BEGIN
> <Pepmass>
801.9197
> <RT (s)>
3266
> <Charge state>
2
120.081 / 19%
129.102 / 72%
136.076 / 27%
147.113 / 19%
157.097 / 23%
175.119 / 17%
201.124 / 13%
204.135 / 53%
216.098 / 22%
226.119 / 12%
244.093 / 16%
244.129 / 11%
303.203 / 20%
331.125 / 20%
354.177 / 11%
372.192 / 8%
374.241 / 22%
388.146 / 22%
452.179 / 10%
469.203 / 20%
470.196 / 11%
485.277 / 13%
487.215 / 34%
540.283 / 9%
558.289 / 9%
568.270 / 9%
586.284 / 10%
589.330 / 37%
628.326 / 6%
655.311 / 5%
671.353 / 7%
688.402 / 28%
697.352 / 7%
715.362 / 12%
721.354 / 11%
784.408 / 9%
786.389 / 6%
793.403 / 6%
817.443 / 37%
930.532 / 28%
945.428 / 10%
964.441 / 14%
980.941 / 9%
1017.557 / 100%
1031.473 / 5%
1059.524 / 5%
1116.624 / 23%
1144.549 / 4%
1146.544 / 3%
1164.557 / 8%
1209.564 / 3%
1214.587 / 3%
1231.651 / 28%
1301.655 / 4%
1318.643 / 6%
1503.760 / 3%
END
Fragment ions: 147.113 (y_1+) | 204.135 (y_2+) | 303.203 (y_3+) | 374.241 (y_4+) | 589.330 (y_6+) | 688.402 (y_7+) | 817.443 (y_8+) | 930.532 (y_9+) | 1017.557 (y_10+) | 1116.624 (y_11+) | 1231.651 (y_12+) | 1503.760 (y_15+) | 157.097 (b_2+) | 244.129 (b_3+) | 372.192 (b_4+) | 487.215 (b_5+) | 586.284 (b_6+) | 485.277 (y_5-NH3+) | 671.353 (y_13-H2O++) | 715.362 (y_14-NH3++) | 226.119 (b_3-H2O+) | 354.177 (b_4-H2O+) | 469.203 (b_5-H2O+) | 568.270 (b_6-H2O+) | 655.311 (b_7-H2O+) | 129.102 (a_2+) | 558.289 (a_6+) | 793.403 (p-NH3++) | 201.124 (int. SL) | 216.098 (int. SQ) | 244.093 (int. QD) | 331.125 (int. SQD) | 388.146 (int. GSQD)
Proposed peptides:
1. VGSQDVSLEVSQAVGK	very strong, 99%
Modifications: none
Elemental formula: C67H115N19O26
Precursor error: -0.8 ppm
Matched intensity: 78%
Source protein: Terminal nucleotidyltransferase 4B (Tent4b, Q68ED3)
Protein positions: 543-558
Organism: Mus musculus
Observed mass: 1601.825 Da

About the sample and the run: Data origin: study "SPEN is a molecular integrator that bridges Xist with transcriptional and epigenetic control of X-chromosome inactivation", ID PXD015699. The specimen is from Mus musculus. The proteins had been digested by trypsin. Instrument used: Q Exactive HF-X. Fragmentation used: HCD.